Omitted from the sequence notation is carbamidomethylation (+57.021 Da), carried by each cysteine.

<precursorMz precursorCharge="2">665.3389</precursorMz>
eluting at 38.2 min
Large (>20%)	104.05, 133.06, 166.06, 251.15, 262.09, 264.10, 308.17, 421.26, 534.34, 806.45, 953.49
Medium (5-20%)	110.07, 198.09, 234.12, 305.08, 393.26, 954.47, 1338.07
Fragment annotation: 133.06 [y_1 +N], 264.10 [y_2 +M], 251.15 [b_2 +LH], 308.17 [b_3 +G], 421.26 [b_4 +L], 534.34 [b_5 +I], 806.45 [b_8 +GTN], 953.49 [b_9 +M(ox)], 393.26 [a_4], 262.09 [internal NM(ox)], 104.05 [immonium M], 110.07 [immonium H]
Interpretation: LHGLIGTNM(ox)IMN (prob. 0.99)
Calculated mass: 1328.6581 Da
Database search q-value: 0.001
Source protein: Cyclic di-AMP receptor B (darB, O31698)
Taxon: Bacillus subtilis
Neutral mass: 1328.663 Da

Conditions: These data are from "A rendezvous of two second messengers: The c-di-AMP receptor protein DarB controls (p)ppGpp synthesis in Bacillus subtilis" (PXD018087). The sample comes from Bacillus subtilis subsp. subtilis str. 168. Sample conditions: strain: 168; material: affinity pull-down eluate; extract: SDS-PAGE gel band, in-gel trypsin digest. Digestion: trypsin. These are HCD spectra.